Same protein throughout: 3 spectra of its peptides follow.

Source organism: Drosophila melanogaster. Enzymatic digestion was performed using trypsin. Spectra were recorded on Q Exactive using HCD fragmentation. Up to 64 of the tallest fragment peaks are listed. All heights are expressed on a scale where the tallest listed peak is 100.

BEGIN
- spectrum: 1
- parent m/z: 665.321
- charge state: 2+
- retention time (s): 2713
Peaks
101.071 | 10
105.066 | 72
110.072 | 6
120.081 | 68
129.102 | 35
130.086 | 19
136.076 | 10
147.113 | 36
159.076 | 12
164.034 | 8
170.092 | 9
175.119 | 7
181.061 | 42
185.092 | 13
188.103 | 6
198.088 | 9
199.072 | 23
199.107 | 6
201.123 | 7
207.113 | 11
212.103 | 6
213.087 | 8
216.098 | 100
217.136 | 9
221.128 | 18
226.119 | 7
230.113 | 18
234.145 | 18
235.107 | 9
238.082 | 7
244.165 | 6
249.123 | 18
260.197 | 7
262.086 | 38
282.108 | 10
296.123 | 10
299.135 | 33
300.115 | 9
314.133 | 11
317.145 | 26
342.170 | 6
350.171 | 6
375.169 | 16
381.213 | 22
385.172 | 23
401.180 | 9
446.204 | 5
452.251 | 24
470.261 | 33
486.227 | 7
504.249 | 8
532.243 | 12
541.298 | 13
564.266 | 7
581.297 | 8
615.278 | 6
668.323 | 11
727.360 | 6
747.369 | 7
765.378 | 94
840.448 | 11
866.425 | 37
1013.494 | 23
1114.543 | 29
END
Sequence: SQTFTPSEAFSK
Estimated confidence: 0.99
Annotated peaks: imm. Q = 101.07; imm. F = 120.08; y1-H2O = 129.10; y1-NH3 = 130.09; y1 = 147.11; internal-PS = 185.09; a2 = 188.10; b2-H2O = 198.09; b2-NH3 = 199.07; internal-TP = 199.11; internal-FS-CO = 207.11; internal-QT-H2O = 212.10; b2 = 216.10; internal-TF-CO = 221.13; internal-QT = 230.11; y2 = 234.15; internal-FS = 235.11; internal-TF = 249.12; internal-PSE-H2O = 296.12; b3-H2O = 299.14; b3-NH3 = 300.12; internal-PSE = 314.13; b3 = 317.15; internal-TFT = 350.17; y3 = 381.21; internal-PSEA = 385.17; b4-H2O = 446.20; y4 = 452.25; internal-PSEAF = 532.24; y5-NH3 = 564.27; y5 = 581.30; y6 = 668.32; y7-H2O = 747.37; y7 = 765.38; y8 = 866.43; y9 = 1013.49; y10 = 1114.54

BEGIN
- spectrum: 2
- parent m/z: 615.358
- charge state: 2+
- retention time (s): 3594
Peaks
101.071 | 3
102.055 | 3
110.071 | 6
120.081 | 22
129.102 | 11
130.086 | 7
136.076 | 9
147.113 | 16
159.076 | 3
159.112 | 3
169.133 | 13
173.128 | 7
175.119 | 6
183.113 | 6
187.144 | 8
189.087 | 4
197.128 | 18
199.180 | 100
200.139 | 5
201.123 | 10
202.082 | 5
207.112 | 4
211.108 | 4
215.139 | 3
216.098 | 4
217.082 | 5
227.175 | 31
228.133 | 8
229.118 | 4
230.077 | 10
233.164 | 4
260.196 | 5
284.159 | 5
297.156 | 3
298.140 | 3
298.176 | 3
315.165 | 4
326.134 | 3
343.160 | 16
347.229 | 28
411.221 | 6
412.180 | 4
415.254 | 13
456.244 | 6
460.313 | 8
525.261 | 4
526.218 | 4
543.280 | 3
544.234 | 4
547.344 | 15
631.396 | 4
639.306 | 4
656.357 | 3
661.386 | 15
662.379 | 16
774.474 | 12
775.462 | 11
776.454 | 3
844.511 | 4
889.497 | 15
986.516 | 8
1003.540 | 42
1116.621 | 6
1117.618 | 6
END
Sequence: LLNDLNSISLK
Estimated confidence: 0.99
Annotated peaks: y1-H2O = 129.10; y1-NH3 = 130.09; y1 = 147.11; internal-SI-CO = 173.13; internal-SI-H2O = 183.11; a2 = 199.18; internal-LN-CO = 200.14; internal-SI = 201.12; internal-NS = 202.08; b2 = 227.18; internal-LN = 228.13; internal-DL = 229.12; internal-ND = 230.08; y2 = 260.20; internal-LNS-H2O = 297.16; internal-LNS = 315.17; internal-LND = 343.16; y3 = 347.23; b4 = 456.24; y4 = 460.31; y5 = 547.34; y6 = 661.39; y7 = 774.47; y8 = 889.50; y9-NH3 = 986.52; y9 = 1003.54; y10 = 1116.62; y10 isotope = 1117.62

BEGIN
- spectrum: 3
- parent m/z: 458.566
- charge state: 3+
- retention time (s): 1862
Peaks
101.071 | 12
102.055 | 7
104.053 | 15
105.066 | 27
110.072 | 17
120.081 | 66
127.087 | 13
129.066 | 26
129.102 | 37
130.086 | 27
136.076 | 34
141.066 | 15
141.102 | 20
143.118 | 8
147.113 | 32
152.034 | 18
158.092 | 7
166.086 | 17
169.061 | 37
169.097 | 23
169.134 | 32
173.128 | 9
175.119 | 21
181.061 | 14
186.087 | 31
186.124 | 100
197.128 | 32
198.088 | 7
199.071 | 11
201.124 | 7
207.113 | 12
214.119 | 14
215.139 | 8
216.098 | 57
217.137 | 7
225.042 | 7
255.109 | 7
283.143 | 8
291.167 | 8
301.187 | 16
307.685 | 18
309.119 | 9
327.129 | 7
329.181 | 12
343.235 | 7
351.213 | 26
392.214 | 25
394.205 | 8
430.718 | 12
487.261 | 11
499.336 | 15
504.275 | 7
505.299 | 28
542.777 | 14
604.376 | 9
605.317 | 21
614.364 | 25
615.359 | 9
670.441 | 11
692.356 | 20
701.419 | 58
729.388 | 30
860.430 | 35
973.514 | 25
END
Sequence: GQSQLMDDRPVK
Estimated confidence: 0.99
Annotated peaks: imm. Q = 101.07; imm. M = 104.05; y1-H2O = 129.10; y1-NH3 = 130.09; y1 = 147.11; a2 = 158.09; b2-NH3 = 169.06; b2 = 186.09; b3-H2O = 255.11; y5++ = 307.69; internal-SQL = 329.18; y3 = 343.24; y7++ = 430.72; y8++ = 487.26; y4 = 499.34; y9-NH3++ = 542.78; y5 = 614.36; y6 = 729.39; y7 = 860.43; y8 = 973.51

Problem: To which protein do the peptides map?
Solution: Protein kibra (kibra, Q9VFG8).

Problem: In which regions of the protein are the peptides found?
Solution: LLNDLNSISLK (386-396), GQSQLMDDRPVK (956-967), SQTFTPSEAFSK (969-980).

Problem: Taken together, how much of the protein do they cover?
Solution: The peptides include 35 of the 1288 residues of the protein (3%).